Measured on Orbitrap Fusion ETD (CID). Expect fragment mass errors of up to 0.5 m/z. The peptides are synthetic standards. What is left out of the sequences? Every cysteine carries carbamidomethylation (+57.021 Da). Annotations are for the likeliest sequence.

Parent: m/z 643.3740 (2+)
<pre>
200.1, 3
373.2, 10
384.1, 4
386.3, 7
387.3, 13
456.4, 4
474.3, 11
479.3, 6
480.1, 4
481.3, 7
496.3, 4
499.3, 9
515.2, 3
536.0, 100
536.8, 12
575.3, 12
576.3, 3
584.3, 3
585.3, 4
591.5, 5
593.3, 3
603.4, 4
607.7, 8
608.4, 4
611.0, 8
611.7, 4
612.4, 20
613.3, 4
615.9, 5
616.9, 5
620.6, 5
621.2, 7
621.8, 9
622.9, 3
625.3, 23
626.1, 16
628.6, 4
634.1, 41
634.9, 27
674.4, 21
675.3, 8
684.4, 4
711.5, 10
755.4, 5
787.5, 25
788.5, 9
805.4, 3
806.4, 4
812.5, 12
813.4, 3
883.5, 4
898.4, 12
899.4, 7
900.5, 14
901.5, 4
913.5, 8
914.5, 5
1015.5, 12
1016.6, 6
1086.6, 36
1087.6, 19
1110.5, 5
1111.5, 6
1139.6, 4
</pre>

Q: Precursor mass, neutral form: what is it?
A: 1284.733 Da [(m/z − 1.00728) × 2].

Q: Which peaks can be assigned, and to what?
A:
mz,ion
373.2,y3
474.3,y4
575.3,y5
674.4,y6
787.5,y7
900.5,y8
1015.5,y9
1086.6,y10
200.1,b2
386.3,b4
499.3,b5
612.4,b6
711.5,b7
812.5,b8
913.5,b9
1139.6,b11
883.5,y8-NH3
481.3,b5-H2O
584.3,a6
634.1,precursor-H2O(2+)
576.3,y5+i
613.3,b6+i
675.3,y6+i
788.5,y7+i
813.4,b8+i
901.5,y8+i
914.5,b9+i
1016.6,y9+i
1087.6,y10+i

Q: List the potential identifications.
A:
* AKADLIVTTPEK: high, 99%

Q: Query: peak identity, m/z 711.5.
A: What appears at m/z 711.5 is b7, namely the first 7 residues (AKADLIV), charge 1+.